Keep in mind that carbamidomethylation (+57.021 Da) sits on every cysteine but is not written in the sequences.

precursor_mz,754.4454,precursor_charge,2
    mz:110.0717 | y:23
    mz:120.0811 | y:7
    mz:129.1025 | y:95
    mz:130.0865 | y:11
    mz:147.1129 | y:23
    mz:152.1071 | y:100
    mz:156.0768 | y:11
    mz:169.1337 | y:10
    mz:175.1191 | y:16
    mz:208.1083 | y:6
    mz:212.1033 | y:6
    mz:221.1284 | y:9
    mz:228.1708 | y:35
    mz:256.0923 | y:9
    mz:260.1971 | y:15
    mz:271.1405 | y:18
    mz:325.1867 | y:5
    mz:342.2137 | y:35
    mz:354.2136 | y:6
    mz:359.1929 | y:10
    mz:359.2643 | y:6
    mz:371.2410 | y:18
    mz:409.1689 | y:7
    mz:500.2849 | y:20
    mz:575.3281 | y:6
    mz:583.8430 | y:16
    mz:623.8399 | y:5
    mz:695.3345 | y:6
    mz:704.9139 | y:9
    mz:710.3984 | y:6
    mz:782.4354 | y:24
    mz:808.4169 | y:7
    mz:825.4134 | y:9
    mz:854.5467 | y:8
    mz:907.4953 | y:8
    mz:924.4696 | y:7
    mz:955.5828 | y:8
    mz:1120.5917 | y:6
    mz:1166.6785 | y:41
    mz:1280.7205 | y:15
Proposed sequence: VKNPNTGK(cr)EIVIK
Est. probability: 99%
Error: -0.5 ppm
Explained intensity: 48%
From protein: Isocitrate dehydrogenase [NADP] (icd, P08200)
Observed mass: 1506.876 Da
Fragment ions:
    mz:110.0717 | y:23 | ann:unassigned
    mz:120.0811 | y:7 | ann:unassigned
    mz:129.1025 | y:95 | ann:y1-H2O
    mz:130.0865 | y:11 | ann:y1-NH3
    mz:147.1129 | y:23 | ann:y1
    mz:152.1071 | y:100 | ann:unassigned
    mz:156.0768 | y:11 | ann:unassigned
    mz:169.1337 | y:10 | ann:unassigned
    mz:175.1191 | y:16 | ann:unassigned
    mz:208.1083 | y:6 | ann:unassigned
    mz:212.1033 | y:6 | ann:unassigned
    mz:221.1284 | y:9 | ann:unassigned
    mz:228.1708 | y:35 | ann:b2
    mz:256.0923 | y:9 | ann:unassigned
    mz:260.1971 | y:15 | ann:y2
    mz:271.1405 | y:18 | ann:unassigned
    mz:325.1867 | y:5 | ann:b3-NH3
    mz:342.2137 | y:35 | ann:b3
    mz:354.2136 | y:6 | ann:unassigned
    mz:359.1929 | y:10 | ann:unassigned
    mz:359.2643 | y:6 | ann:y3
    mz:371.2410 | y:18 | ann:unassigned
    mz:409.1689 | y:7 | ann:unassigned
    mz:500.2849 | y:20 | ann:unassigned
    mz:575.3281 | y:6 | ann:unassigned
    mz:583.8430 | y:16 | ann:y10²⁺
    mz:623.8399 | y:5 | ann:unassigned
    mz:695.3345 | y:6 | ann:int(PNTGK(cr)E)
    mz:704.9139 | y:9 | ann:y12²⁺
    mz:710.3984 | y:6 | ann:unassigned
    mz:782.4354 | y:24 | ann:unassigned
    mz:808.4169 | y:7 | ann:unassigned
    mz:825.4134 | y:9 | ann:unassigned
    mz:854.5467 | y:8 | ann:unassigned
    mz:907.4953 | y:8 | ann:b8
    mz:924.4696 | y:7 | ann:unassigned
    mz:955.5828 | y:8 | ann:y8
    mz:1120.5917 | y:6 | ann:unassigned
    mz:1166.6785 | y:41 | ann:y10
    mz:1280.7205 | y:15 | ann:y11

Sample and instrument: Derived from Escherichia coli. Whole-cell protein digested with trypsin; crotonyl-lysine peptides enriched with anti-crotonyl resin; nanoLC on a 15 cm C18 column with a 40 min gradient; NSI Q Exactive Plus MS/MS. Recorded for this sample: material: whole-cell protein; genotype: wild type; extract: crotonyl-lysine peptide enrichment. Protease: trypsin. Fragmentation method: HCD.